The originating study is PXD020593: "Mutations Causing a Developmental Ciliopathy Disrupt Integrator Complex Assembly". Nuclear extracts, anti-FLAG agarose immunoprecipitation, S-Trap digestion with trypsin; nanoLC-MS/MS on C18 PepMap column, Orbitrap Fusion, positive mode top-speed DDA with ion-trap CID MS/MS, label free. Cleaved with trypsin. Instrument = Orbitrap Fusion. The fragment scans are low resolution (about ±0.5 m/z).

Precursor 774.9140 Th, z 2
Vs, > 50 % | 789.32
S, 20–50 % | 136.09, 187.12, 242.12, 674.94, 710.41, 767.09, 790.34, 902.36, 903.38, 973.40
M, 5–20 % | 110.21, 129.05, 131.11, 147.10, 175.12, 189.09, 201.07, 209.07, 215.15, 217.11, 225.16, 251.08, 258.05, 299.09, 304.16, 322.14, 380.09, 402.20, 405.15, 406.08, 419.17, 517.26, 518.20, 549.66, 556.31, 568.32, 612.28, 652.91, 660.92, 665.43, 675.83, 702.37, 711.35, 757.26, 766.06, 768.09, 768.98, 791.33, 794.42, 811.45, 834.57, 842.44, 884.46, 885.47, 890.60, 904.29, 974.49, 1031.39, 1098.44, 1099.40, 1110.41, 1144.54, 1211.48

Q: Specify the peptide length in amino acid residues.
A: Its length is 12 residues.

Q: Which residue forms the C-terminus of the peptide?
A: It is lysine (K).

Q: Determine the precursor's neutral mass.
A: Mass (neutral) 1547.813 Da, computed as (m/z − 1.00728) × 2.

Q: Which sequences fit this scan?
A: LQYLQQQQLMQK
Est. probability: 0.99
Lower-ranked matches: -

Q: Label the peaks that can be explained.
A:
136.09  imm(Y)
242.12  b2
902.36  b7
903.38  y7
405.15  b3
1031.39  y8
406.08  y3
129.05  y1-H2O
884.46  b7-H2O
904.29  y7 M+1
757.26  b6-NH3 or y6-H2O
766.06  precursor-H2O^2
258.05  y2-NH3
147.10  y1
518.20  b4
1144.54  y9

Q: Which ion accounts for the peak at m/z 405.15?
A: At m/z 405.15: b3, corresponding to the first 3 residues (LQY), charge 1+.

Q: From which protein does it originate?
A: PAX-interacting protein 1 (Ptip, Q9VUB7, Drosophila melanogaster), residues 1150 to 1161.

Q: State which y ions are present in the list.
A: y1, y3, y7, y8 and y9.

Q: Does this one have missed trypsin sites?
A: None.